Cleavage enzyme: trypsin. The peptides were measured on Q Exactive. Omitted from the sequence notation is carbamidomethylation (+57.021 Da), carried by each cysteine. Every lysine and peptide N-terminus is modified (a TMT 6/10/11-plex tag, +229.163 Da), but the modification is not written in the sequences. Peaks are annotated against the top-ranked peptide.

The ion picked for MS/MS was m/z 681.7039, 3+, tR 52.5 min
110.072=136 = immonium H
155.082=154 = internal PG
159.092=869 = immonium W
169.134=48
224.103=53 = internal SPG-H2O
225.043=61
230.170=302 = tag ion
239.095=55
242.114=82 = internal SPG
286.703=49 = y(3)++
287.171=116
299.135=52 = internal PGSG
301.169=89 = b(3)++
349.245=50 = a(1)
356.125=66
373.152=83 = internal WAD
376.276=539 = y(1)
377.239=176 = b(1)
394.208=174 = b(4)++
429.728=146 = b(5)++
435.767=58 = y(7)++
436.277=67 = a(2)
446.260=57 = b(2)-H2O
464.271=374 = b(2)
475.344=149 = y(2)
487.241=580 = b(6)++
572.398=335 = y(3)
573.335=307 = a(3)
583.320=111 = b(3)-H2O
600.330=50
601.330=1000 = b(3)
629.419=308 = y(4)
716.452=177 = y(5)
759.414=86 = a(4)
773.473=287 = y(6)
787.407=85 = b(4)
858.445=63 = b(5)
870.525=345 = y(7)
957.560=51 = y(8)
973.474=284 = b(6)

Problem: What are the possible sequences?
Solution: FSHWADLSPGSGPVK
Probability correct: 0.99
Not ruled out: n/a